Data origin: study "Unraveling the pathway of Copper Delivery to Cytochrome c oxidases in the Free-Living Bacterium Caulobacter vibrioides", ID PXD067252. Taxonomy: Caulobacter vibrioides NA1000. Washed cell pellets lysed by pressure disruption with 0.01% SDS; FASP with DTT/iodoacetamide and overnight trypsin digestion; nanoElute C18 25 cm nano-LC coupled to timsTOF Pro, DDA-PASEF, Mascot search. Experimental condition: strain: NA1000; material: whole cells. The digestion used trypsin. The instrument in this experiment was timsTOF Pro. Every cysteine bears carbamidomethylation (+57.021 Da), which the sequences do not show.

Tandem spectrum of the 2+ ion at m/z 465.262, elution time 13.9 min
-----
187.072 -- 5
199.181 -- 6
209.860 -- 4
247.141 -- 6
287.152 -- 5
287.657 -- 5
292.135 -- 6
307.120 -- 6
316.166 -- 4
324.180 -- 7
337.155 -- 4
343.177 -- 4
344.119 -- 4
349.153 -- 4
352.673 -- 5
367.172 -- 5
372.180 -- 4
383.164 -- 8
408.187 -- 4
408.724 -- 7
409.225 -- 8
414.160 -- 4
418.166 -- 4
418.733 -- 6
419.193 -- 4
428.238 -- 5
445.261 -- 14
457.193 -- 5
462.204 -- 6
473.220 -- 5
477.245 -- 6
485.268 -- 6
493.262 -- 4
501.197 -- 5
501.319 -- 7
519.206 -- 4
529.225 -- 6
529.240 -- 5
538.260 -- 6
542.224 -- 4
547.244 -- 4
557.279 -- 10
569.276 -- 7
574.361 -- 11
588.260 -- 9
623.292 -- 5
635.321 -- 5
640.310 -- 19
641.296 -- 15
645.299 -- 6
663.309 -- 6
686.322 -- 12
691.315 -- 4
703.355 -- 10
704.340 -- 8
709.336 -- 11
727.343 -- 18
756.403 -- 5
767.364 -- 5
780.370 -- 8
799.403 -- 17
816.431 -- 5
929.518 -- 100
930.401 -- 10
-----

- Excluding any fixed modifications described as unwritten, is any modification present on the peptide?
  No, nothing to report.

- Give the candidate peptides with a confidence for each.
  LLEEGGRR
P(correct): 0.98

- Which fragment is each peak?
  445.261 y4, 287.657 y5^2, 703.355 y6, 816.431 y7, 408.724 y7^2, 485.268 b4, 428.238 y4-NH3, 557.279 y5-NH3, 686.322 y6-NH3, 343.177 y6-H2O^2, 799.403 y7-NH3, 199.181 a2, 929.518 p

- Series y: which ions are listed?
  y4, y5, y6 and y7.